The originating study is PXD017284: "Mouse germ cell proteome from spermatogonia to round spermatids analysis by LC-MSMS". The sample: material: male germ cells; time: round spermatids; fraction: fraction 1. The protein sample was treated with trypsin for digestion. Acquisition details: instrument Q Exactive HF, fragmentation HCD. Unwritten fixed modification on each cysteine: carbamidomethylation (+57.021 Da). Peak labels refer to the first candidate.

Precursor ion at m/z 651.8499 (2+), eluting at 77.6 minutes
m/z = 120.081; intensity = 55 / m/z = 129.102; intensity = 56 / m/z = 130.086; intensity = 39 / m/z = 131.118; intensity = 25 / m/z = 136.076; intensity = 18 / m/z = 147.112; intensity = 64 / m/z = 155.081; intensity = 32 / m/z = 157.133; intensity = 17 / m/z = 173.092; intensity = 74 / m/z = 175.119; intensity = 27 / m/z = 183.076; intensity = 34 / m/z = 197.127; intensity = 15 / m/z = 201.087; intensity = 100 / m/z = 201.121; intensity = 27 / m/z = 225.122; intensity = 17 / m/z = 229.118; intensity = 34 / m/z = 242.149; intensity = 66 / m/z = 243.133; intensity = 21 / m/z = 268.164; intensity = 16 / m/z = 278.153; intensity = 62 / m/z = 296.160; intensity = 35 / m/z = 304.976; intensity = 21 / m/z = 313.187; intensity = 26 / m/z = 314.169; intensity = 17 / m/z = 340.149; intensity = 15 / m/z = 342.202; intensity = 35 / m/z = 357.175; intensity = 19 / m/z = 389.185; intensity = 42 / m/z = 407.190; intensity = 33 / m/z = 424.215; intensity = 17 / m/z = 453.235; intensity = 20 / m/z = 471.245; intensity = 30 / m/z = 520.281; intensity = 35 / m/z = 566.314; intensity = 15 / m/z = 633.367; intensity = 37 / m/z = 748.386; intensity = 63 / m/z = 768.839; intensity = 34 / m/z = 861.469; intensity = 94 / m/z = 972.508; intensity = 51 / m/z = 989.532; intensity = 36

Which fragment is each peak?
| m/z | ion |
|---|---|
| 147.112 | y1+ |
| 278.153 | y2+ |
| 407.190 | y3+ |
| 520.281 | y4+ |
| 633.367 | y5+ |
| 748.386 | y6+ |
| 861.469 | y7+ |
| 989.532 | y8+ |
| 201.087 | b2+ |
| 314.169 | b3+ |
| 129.102 | y1-H2O+ |
| 130.086 | y1-NH3+ |
| 389.185 | y3-H2O+ |
| 972.508 | y8-NH3+ |
| 183.076 | b2-H2O+ |
| 296.160 | b3-H2O+ |
| 424.215 | b4-H2O+ |
| 173.092 | a2+ |
| 201.121 | LD-CO internal |
| 225.122 | LE-H2O internal |
| 229.118 | LD internal |
| 242.149 | LQ internal |
| 243.133 | LE internal |
| 313.187 | ALQ internal |
| 342.202 | LDL internal |
| 357.175 | QLD internal |
| 471.245 | DLLE internal |

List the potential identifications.
* EALQLDLLEMK 99%

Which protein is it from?
GRIP and coiled-coil domain-containing protein 2 (Gcc2, Q8CHG3), residues 846 to 856.

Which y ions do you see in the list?
y1, y2, y3, y4, y5, y6, y7 and y8.